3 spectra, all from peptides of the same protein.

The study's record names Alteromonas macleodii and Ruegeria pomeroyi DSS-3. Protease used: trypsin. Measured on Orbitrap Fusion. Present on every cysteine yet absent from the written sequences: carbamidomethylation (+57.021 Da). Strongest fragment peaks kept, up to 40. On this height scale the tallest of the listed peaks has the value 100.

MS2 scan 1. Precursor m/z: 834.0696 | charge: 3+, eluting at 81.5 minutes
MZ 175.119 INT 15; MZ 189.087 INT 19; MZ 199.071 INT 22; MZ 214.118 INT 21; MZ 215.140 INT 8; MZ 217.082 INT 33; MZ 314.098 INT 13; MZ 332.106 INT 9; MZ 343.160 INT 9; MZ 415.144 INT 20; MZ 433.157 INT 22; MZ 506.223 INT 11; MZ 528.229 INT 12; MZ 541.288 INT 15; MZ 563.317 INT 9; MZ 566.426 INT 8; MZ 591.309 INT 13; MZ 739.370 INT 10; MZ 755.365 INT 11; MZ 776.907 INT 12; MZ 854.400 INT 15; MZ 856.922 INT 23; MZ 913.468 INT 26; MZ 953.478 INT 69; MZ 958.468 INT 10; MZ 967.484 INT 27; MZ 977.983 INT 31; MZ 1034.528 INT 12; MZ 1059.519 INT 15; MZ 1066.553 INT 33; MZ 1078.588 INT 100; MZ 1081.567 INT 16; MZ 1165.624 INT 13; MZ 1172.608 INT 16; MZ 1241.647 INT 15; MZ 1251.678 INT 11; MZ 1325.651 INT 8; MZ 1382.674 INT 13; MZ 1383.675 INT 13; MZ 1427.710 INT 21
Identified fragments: 175.119 -> y1 +R; 541.288 -> y4 +HQT; 953.478 -> y8; 1081.567 -> y9 +K; 1251.678 -> y11 +GL; 776.907 -> y14^2 +ATE; 856.922 -> y15^2 +C; 913.468 -> y16^2 +L; 977.983 -> y17^2 +E; 1034.528 -> y18^2 +L; 217.082 -> b2 +DT; 332.106 -> b3 +D; 433.157 -> b4 +T; 199.071 -> b2-H2O; 314.098 -> b3-H2O; 415.144 -> b4-H2O; 528.229 -> b5-H2O; 189.087 -> a2; 215.140 -> int. TL
Proposed sequence: DTDTLELCATEGLKPESVHQTR (prob. 0.99)
Probable co-eluting peptide: AAAAGCVVIDNSSLYR, 2+, precursor 833.91. Ions: 214.118 -> b3; 739.370 -> y6; 854.400 -> y7; 967.484 -> y8; 1066.553 -> y9; 1165.624 -> y10; 1325.651 -> y11; 1382.674 -> y12

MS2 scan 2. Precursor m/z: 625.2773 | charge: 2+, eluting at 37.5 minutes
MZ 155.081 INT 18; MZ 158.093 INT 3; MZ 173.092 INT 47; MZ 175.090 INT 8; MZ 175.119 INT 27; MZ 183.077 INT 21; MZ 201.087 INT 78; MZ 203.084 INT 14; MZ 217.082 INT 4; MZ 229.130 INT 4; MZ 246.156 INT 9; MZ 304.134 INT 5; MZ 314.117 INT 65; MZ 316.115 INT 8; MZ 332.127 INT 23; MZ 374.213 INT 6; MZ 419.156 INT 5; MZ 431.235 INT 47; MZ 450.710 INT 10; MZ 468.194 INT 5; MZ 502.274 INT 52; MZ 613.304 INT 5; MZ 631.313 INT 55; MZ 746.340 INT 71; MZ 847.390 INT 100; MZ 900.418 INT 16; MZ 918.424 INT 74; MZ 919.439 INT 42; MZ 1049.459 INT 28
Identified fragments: 175.119 -> y1 +R; 246.156 -> y2 +A; 374.213 -> y3 +Q; 431.235 -> y4 +G; 502.274 -> y5 +A; 631.313 -> y6 +E; 746.340 -> y7 +D; 847.390 -> y8 +T; 918.424 -> y9 +A; 1049.459 -> y10 +M; 201.087 -> b2 +EA; 332.127 -> b3 +M; 158.093 -> y1-NH3; 229.130 -> y2-NH3; 613.304 -> y6-H2O; 900.418 -> y9-H2O; 450.710 -> y9-H2O^2; 183.077 -> b2-H2O; 314.117 -> b3-H2O; 173.092 -> a2; 304.134 -> a3; 175.090 -> int. AM-CO; 203.084 -> int. AM; 217.082 -> int. TD; 316.115 -> int. DEA; 419.156 -> int. MATD
Proposed sequence: EAMATDEAGQAR (prob. 0.99)

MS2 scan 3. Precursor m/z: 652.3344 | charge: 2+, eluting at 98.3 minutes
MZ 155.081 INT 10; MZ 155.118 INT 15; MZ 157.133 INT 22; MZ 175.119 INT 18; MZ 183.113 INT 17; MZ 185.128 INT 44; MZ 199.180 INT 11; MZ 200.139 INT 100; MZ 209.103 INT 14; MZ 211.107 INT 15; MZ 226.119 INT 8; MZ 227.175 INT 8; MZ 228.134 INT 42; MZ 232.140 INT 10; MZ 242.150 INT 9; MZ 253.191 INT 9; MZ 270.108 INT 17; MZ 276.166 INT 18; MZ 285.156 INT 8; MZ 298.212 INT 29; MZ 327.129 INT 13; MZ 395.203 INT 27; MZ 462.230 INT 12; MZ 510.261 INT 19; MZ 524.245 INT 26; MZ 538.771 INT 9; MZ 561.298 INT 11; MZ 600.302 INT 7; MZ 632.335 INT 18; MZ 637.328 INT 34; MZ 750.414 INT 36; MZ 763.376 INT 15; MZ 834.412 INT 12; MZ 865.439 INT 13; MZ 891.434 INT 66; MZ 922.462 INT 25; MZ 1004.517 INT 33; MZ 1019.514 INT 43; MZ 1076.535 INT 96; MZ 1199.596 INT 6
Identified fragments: 175.119 -> y1 +R; 232.140 -> y2 +G; 395.203 -> y3 +Y; 524.245 -> y4 +E; 637.328 -> y5 +L; 750.414 -> y6 +L; 865.439 -> y7 +D; 922.462 -> y8 +G; 1019.514 -> y9 +P; 510.261 -> y9^2; 1076.535 -> y10 +G; 538.771 -> y10^2; 228.134 -> b2 +NI; 285.156 -> b3 +G; 211.107 -> b2-NH3; 200.139 -> a2; 155.081 -> int. GP; 199.180 -> int. LL-CO; 227.175 -> int. LL; 270.108 -> int. PGD; 327.129 -> int. GPGD
Proposed sequence: NIGPGDLLEYGR (prob. 0.99)
Probable co-eluting peptide: ALILGAMAVGETR, 2+, precursor 651.37. Ions: 185.128 -> b2; 276.166 -> y2; 298.212 -> b3; 462.230 -> y4; 561.298 -> y5; 632.335 -> y6; 763.376 -> y7; 834.412 -> y8; 891.434 -> y9; 1004.517 -> y10

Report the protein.
phosphoenolpyruvate--protein phosphotransferase (SPO3034, Q5LP18, Ruegeria pomeroyi).

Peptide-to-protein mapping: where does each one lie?
EAMATDEAGQAR (18-29), DTDTLELCATEGLKPESVHQTR (53-74), NIGPGDLLEYGR (338-349).

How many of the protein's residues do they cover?
46 out of 747 residues (6%).